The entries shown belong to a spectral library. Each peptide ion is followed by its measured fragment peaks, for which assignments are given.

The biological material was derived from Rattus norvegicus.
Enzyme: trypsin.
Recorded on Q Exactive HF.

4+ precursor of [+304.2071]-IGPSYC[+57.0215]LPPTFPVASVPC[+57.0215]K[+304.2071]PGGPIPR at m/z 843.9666
110.071 | 7 / 120.081 | 6 (immonium F) / 136.076 | 15 (immonium Y) / 169.133 | 3 (int. PV-CO) / 171.113 | 1 (int. VA) / 175.119 | 2 (y1) / 181.097 | 4 (int. PT-H2O) / 195.113 | 2 (int. PP)
197.128 | 2 (int. PV) / 199.108 | 2 (int. PT) / 230.170 | 3 / 233.092 | 2 / 233.180 | 2 / 252.134 | 1 / 268.166 | 4 (int. PVA) / 272.172 | 2 (y2)
278.150 | 5 (int. PPT-H2O) / 296.161 | 5 (int. PPT) / 301.114 | 4 / 305.214 | 3 (whole tag) / 323.225 | 5 / 328.165 | 3 (int. PTF-H2O) / 337.188 | 3 / 346.176 | 2 (int. PTF)
348.257 | 2 / 355.197 | 2 (int. PVAS) / 388.288 | 1 / 390.304 | 2 (a1) / 399.202 | 3 / 414.198 | 3 / 415.234 | 5 (int. FPVA) / 418.298 | 12 (b1)
419.240 | 2 / 425.219 | 4 / 436.255 | 2 / 443.229 | 7 (int. PPTF) / 451.320 | 6 / 454.266 | 1 (int. PVASV) / 475.320 | 10 (b2) / 548.373 | 5
564.404 | 2 / 631.409 | 2 (a4) / 632.431 | 2 / 635.441 | 1 / 639.349 | 2 (int. PPTFPV) / 641.394 | 8 (b4-H2O) / 659.405 | 15 (b4) / 693.405 | 9 (y7)
710.387 | 2 / 731.458 | 1 / 776.462 | 2 / 794.475 | 4 (a5) / 797.422 | 2 / 804.457 | 7 (b5-H2O) / 822.468 | 15 (b5) / 839.494 | 2
873.476 | 2 / 878.479 | 2 / 891.490 | 20 / 896.489 | 3 / 914.485 | 1 / 954.505 | 6 (a6) / 971.494 | 2 / 982.499 | 25 (b6)
1004.574 | 4 / 1046.654 | 12 / 1059.071 | 3 / 1059.529 | 4 / 1067.588 | 7 (a7) / 1095.583 | 25 (b7) / 1111.627 | 1 / 1125.709 | 1 (y8)
1143.651 | 1 / 1145.722 | 1 / 1221.654 | 2 / 1226.669 | 3 / 1342.675 | 1 / 1365.770 | 1 (y10-NH3) / 1382.791 | 56 (y10) / 1395.736 | 1
1478.778 | 2 / 1481.861 | 6 (y11) / 1495.781 | 1 / 1568.891 | 12 (y12) / 1585.867 | 1 / 1639.928 | 17 (y13) / 1675.914 | 4 / 1678.925 | 3
1738.997 | 7 (y14) / 1835.049 | 1 / 1836.049 | 49 (y15) / 1952.956 | 2 / 1983.119 | 9 (y16) / 2084.167 | 4 (y17) / 2121.146 | 7 / 2152.296 | 1
2181.219 | 14 (y18) / 2260.258 | 7 (y19-H2O) / 2278.271 | 100 (y19) / 2530.346 | 2
Match confidence: 99%

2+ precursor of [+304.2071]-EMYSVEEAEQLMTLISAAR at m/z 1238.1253
138.055 | 3 / 175.119 | 4 (y1) / 204.086 | 1 / 230.170 | 2 / 233.180 | 2 / 305.214 | 2 (whole tag) / 404.225 | 3 (y4) / 406.262 | 2 (a1)
434.257 | 12 (b1) / 435.288 | 2 / 451.320 | 1 / 517.309 | 2 (y5) / 532.305 | 2 / 537.302 | 1 (a2) / 543.239 | 1 / 565.297 | 8 (b2)
614.276 | 2 / 630.393 | 2 (y6) / 685.315 | 1 / 686.816 | 2 / 700.365 | 3 (a3) / 723.432 | 1 / 728.360 | 9 (b3) / 731.441 | 3 (y7)
787.397 | 1 (a4) / 797.382 | 2 (b4-H2O) / 815.392 | 8 (b4) / 862.481 | 4 (y8) / 886.468 | 2 (a5) / 896.449 | 2 (b5-H2O) / 914.461 | 5 (b5) / 966.532 | 1
975.565 | 3 (y9) / 1043.503 | 7 (b6) / 1053.564 | 2 / 1103.624 | 7 (y10) / 1172.546 | 8 (b7) / 1232.667 | 4 (y11) / 1243.583 | 6 (b8) / 1303.704 | 9 (y12)
1372.626 | 4 (b9) / 1414.734 | 1 (y13-H2O) / 1432.746 | 8 (y13) / 1500.685 | 4 (b10) / 1543.777 | 1 (y14-H2O) / 1561.788 | 10 (y14) / 1613.769 | 4 (b11) / 1660.856 | 5 (y15)
1744.806 | 1 (b12) / 1747.889 | 10 (y16) / 1910.952 | 6 (y17) / 2041.993 | 6 (y18) / 2296.082 | 2 / 2300.101 | 2 / 2314.105 | 13 / 2317.115 | 13
2343.100 | 2 / 2430.210 | 2 / 2456.224 | 10 / 2474.238 | 100
Match confidence: 99%

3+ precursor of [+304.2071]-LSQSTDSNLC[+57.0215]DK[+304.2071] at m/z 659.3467
110.071 | 1 / 157.060 | 1 / 171.076 | 2 (int. ST-H2O) / 175.119 | 4 / 185.055 | 1 (int. DS-H2O) / 189.087 | 1 (int. ST) / 198.087 | 1 / 200.139 | 2 (int. NL-CO)
202.082 | 2 (int. SN) / 203.066 | 2 (int. DS) / 217.082 | 2 (int. TD) / 228.134 | 2 (int. NL) / 230.170 | 3 / 233.180 | 2 / 257.160 | 1 / 268.092 | 1
270.144 | 1 / 276.064 | 1 (int. C[+57.0215]D) / 286.103 | 3 (int. STD-H2O) / 304.114 | 2 (int. STD) / 305.214 | 6 (whole tag) / 315.166 | 2 (int. SNL) / 323.224 | 1 / 354.686 | 1 (y3-H2O++)
368.192 | 2 / 386.203 | 2 / 388.287 | 4 / 390.303 | 2 (a1) / 415.230 | 1 / 418.298 | 14 (b1) / 430.193 | 1 (int. DSNL) / 450.316 | 1
450.740 | 2 / 451.319 | 20 (y1) / 487.319 | 3 (b2-H2O) / 505.330 | 10 (b2) / 522.356 | 2 / 548.336 | 1 (y2-H2O) / 565.343 | 1 / 566.346 | 28 (y2)
605.394 | 3 (a3) / 615.378 | 7 (b3-H2O) / 633.389 | 21 (b3) / 641.372 | 2 / 642.357 | 2 / 692.426 | 2 (a4) / 702.410 | 8 (b4-H2O) / 703.398 | 1 (b4-NH3)
708.366 | 2 (y3-H2O) / 709.350 | 1 (y3-NH3) / 720.420 | 13 (b4) / 725.375 | 2 / 726.377 | 38 (y3) / 736.361 | 1 / 785.447 | 3 / 793.473 | 1 (a5)
803.457 | 6 (b5-H2O) / 821.468 | 6 (b5) / 839.460 | 7 (y4) / 849.446 | 1 / 918.484 | 2 (b6-H2O) / 936.494 | 12 (b6) / 953.504 | 2 (y5) / 969.490 | 1
987.504 | 2 / 1005.516 | 6 (b7-H2O) / 1023.525 | 7 (b7) / 1040.544 | 1 (y6) / 1092.539 | 1 / 1109.575 | 2 (a8) / 1118.556 | 2 / 1120.546 | 2 (b8-NH3)
1137.568 | 11 (b8) / 1155.552 | 1 (y7) / 1160.563 | 1 / 1250.654 | 7 (b9) / 1317.758 | 100
Match confidence: 99%

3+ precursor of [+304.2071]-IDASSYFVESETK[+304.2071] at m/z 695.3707
110.071 | 13 / 120.081 | 100 (immonium F) / 136.076 | 68 (immonium Y) / 159.092 | 9 / 177.102 | 3 / 189.087 | 3 (int. ES-CO) / 190.053 | 3 / 199.071 | 4 (int. ES-H2O)
201.123 | 4 (int. VE-CO) / 213.087 | 3 / 217.082 | 4 (int. ES) / 219.149 | 7 (int. FV-CO) / 229.118 | 5 (int. VE) / 230.170 | 9 / 232.177 | 4 / 233.180 | 6
247.144 | 3 (int. FV) / 274.690 | 3 / 283.145 | 3 / 298.140 | 3 / 305.214 | 14 (whole tag) / 323.225 | 10 / 348.257 | 3 / 376.252 | 2
388.288 | 7 / 418.299 | 7 (b1) / 433.273 | 5 / 440.283 | 9 / 442.273 | 6 / 450.317 | 2 / 451.320 | 52 (y1) / 489.336 | 3
508.341 | 22 / 522.357 | 3 / 529.305 | 5 / 533.326 | 12 (b2) / 548.372 | 17 / 550.389 | 2 / 551.365 | 2 / 552.368 | 46 (y2)
579.379 | 11 / 582.318 | 3 / 604.363 | 12 (b3) / 619.352 | 3 / 645.391 | 2 / 655.410 | 17 / 659.442 | 2 / 662.344 | 3
663.400 | 8 (y3-H2O) / 673.385 | 8 (b4-H2O) / 681.411 | 12 (y3) / 690.390 | 3 / 710.419 | 5 / 733.380 | 2 / 742.406 | 13 / 750.432 | 10 (y4-H2O)
755.431 | 3 / 756.433 | 6 / 759.413 | 3 / 760.416 | 62 (b5-H2O) / 768.443 | 28 (y4) / 778.427 | 53 (b5) / 802.403 | 10 / 805.416 | 17
820.411 | 4 / 835.448 | 4 / 840.491 | 3 / 879.474 | 9 (y5-H2O) / 895.481 | 4 / 897.485 | 17 (y5) / 913.496 | 12 (a6) / 918.501 | 3
923.479 | 34 (b6-H2O) / 933.495 | 2 / 940.484 | 2 / 941.490 | 61 (b6) / 975.522 | 9 / 996.556 | 5 (y6) / 1060.564 | 7 (a7) / 1088.559 | 33 (b7)
1187.628 | 4 (b8) / 1223.703 | 19 / 1308.792 | 2 / 1336.787 | 11 / 1464.848 | 12 / 1553.841 | 3 / 1593.889 | 8 / 1595.894 | 3
1739.970 | 3 / 1895.048 | 3 / 1897.094 | 9 / 1899.059 | 3 / 1924.041 | 7 / 2038.167 | 3 / 2055.178 | 7 / 2071.168 | 11
2083.171 | 26 / 2325.231 | 3 / 2352.315 | 4 / 2481.352 | 15
Match confidence: 99%